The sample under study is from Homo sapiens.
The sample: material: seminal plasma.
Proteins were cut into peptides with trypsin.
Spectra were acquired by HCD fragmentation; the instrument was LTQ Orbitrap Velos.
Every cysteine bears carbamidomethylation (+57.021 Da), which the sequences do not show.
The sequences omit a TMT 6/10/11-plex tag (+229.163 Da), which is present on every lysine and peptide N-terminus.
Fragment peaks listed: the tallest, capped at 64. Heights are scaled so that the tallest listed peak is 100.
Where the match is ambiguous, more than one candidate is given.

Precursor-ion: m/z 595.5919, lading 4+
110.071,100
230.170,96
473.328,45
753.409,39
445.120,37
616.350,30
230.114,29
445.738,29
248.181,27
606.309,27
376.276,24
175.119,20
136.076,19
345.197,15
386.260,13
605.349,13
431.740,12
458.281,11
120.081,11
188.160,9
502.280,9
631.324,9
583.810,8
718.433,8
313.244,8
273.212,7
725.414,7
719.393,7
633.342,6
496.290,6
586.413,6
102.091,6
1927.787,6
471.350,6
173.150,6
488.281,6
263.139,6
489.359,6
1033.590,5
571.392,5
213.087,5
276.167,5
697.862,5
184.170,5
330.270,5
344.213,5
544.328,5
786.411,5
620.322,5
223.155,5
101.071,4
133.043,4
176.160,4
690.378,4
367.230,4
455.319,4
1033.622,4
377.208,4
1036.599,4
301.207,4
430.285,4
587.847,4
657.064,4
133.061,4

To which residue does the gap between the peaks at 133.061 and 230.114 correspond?
Observed 97.053, residue mass 97.053, matched to proline (P).

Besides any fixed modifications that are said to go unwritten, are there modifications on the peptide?
No modification to report.

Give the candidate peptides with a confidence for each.
ALSDHHIYLEGTLLKPN
ID confidence: very high

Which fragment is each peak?
  110.071 immonium H
  230.170 cleaved tag
  473.328 a3+
  753.409 b5+
  616.350 b4+
  230.114 y2+
  445.738 b6++
  136.076 immonium Y
  502.280 b7++
  583.810 b8++
  273.212 a1+
  725.414 a5+
  213.087 y2-NH3+
  377.208 b5++
  301.207 b1+
  133.061 y1+

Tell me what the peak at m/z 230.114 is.
The peak at m/z 230.114 is the ion y2+, which here means the last 2 residues (PN), charge 1+.

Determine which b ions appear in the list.
b1, b4, b5, b6, b7 and b8.

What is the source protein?
Fructose-bisphosphate aldolase A (ALDOA, P04075), residues 216 to 232.